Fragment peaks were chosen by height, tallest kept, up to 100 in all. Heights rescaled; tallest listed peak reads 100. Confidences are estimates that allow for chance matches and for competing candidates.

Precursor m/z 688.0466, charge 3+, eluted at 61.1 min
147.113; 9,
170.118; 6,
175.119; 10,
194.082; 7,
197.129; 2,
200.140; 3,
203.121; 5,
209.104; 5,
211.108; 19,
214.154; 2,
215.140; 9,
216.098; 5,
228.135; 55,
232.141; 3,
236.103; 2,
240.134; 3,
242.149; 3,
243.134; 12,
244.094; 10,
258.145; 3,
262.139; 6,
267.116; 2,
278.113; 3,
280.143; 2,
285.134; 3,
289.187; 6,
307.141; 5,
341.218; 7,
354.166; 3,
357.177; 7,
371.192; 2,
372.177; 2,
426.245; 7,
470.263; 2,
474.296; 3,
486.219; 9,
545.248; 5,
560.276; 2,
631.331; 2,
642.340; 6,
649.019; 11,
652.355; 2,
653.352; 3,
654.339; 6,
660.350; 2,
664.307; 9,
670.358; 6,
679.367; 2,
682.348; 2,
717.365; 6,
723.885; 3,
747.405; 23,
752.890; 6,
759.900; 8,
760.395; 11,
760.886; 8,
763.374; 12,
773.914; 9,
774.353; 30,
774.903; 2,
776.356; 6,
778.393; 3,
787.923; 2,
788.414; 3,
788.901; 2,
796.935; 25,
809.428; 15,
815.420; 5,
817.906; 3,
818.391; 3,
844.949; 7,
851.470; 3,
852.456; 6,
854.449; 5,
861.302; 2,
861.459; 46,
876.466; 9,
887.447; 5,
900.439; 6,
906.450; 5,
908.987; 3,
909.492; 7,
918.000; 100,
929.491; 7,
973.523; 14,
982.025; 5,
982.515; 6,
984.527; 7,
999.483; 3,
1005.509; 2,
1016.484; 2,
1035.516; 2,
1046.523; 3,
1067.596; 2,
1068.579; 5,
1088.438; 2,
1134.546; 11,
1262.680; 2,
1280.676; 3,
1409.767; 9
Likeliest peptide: VQLEVGRPQAPLNSFHAAK - 99%
Mods: none
Intensity explained: 50%
Protein: Mitotic deacetylase-associated SANT domain protein (MIDEAS, Q6PJG2)
Location: 187-205
Stretches of unproven order: G6-R7, P8-A10, P11-N13, S14-F15
Fragment annotation:
147.113,y1
200.140,a2
209.104,internal HA
211.108,b2-NH3
214.154,internal QL-CO
215.140,internal LE-CO
228.135,b2
242.149,internal QL
243.134,internal LE
285.134,internal FH
289.187,y3
341.218,b3
371.192,internal QLE
426.245,y4
470.263,b4
642.340,y6-H2O
660.350,y6
747.405,y14++
796.935,y15++
852.456,y16-H2O++
861.459,y16++
908.987,y17-H2O++
909.492,y17-NH3++
918.000,y17++
973.523,y18-NH3++
982.025,y18++
984.527,y9
1280.676,y12

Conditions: Sample from Homo sapiens. Experimental condition: method: label-free. Protein digestion was performed with trypsin. How were the ions fragmented? By HCD.